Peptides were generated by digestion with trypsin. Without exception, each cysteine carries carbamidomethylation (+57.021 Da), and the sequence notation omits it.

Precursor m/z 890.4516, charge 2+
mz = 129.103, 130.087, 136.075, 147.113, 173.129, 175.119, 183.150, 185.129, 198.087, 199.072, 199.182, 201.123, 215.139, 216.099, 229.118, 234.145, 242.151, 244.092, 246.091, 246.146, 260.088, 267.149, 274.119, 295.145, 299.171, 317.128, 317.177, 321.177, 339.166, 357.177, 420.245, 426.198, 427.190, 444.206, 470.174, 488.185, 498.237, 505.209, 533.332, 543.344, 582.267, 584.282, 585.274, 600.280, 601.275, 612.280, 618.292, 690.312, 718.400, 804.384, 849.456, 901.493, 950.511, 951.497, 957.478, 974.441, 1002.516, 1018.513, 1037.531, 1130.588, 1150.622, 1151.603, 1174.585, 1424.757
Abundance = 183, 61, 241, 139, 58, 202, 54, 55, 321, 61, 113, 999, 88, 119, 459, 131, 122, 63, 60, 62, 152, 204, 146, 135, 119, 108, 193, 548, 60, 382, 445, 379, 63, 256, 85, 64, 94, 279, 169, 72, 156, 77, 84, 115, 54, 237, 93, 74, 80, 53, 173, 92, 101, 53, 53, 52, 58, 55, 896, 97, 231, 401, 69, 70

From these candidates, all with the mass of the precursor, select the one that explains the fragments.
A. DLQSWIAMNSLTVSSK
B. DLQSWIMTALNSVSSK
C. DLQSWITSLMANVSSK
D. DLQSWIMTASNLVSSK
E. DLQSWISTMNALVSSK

E - DLQSWISTMNALVSSK. Totals of matched b and y ions: 9 for A, 9 for B, 10 for C, 10 for D and 13 for E.

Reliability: high, 99%
Fragment matches: 129.103: y1-H2O, 130.087: y1-NH3, 147.113: y1, 185.129: int. AL, 198.087: int. QS-H2O, 201.123: a2, 216.099: int. QS, 229.118: b2, 234.145: y2, 242.151: int. LQ, 246.091: int. MN, 274.119: int. SW, 299.171: int. NAL, 317.128: int. MNA, 321.177: y3, 339.166: b3-H2O, 357.177: b3, 420.245: y4, 426.198: b4-H2O, 427.190: b4-NH3, 444.206: b4, 533.332: y5, 612.280: b5-H2O, 718.400: y7, 849.456: y8, 950.511: y9, 1037.531: y10, 1150.622: y11